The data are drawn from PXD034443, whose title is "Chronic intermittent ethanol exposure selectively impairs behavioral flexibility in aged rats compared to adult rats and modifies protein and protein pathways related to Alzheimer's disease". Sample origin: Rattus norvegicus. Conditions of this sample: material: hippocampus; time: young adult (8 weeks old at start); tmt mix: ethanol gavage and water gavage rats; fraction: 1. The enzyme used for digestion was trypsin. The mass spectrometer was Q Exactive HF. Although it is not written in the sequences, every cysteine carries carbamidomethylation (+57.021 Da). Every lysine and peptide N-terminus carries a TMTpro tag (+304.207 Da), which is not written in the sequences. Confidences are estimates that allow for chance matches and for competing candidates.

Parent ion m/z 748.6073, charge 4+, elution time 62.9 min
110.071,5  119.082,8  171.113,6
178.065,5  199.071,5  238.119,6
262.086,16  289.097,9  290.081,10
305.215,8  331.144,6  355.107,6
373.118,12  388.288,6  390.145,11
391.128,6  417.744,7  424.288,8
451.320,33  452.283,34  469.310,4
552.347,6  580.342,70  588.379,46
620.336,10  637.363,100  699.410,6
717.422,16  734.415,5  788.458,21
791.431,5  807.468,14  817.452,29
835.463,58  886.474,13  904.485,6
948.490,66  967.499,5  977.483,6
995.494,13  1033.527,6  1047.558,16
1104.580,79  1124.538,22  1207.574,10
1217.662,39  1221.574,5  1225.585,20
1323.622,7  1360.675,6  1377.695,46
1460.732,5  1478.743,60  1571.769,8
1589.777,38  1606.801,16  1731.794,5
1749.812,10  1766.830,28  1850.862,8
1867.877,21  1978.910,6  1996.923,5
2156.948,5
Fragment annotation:
- 451.320: y_1 +K
- 588.379: y_2 +H
- 717.422: y_3 +E
- 788.458: y_4 +A
- 948.490: y_5 +C
- 1047.558: y_6 +V
- 1104.580: y_7 +G
- 1217.662: y_8 +L
- 1377.695: y_9 +C
- 1478.743: y_10 +T
- 1606.801: y_11 +Q
- 1766.830: y_12 +C
- 1867.877: y_13 +T
- 1996.923: y_14 +E
- 2156.948: y_15 +C
- 452.283: b_1 +F
- 580.342: b_2 +Q
- 637.363: b_3 +G
- 734.415: b_4 +P
- 835.463: b_5 +T
- 995.494: b_6 +C
- 1124.538: b_7 +E
- 1225.585: b_8 +T
- 699.410: y_3-H2O
- 1360.675: y_9-NH3
- 1460.732: y_10-H2O
- 1589.777: y_11-NH3
- 1749.812: y_12-NH3
- 1850.862: y_13-NH3
- 1978.910: y_14-H2O
- 620.336: b_3-NH3
- 817.452: b_5-H2O
- 977.483: b_6-H2O
- 1207.574: b_8-H2O
- 424.288: a_1
- 552.347: a_2
- 807.468: a_5
- 967.499: a_6
- 171.113: internal LG
- 262.086: internal TC
- 289.097: internal CQ
- 290.081: internal CE
- 331.144: internal CLG
- 373.118: internal TCE-H2O
- 390.145: internal TCQ
- 391.128: internal TCE
- 110.071: Imm-H
- 305.215: intact tag
Candidate sequences:
- FQGPTCETCQTCLGVCAEHK (very high)
Modifications: only the fixed ones; Monoisotopic mass: 2990.4004 Da; Mass error: -0.1 ppm; Explained intensity: 91%; Bond coverage: 19 of 19; Protein match: Integrin beta-1 (Itgb1, P49134); Protein positions: 626-645; Precursor neutral mass: 2990.400 Da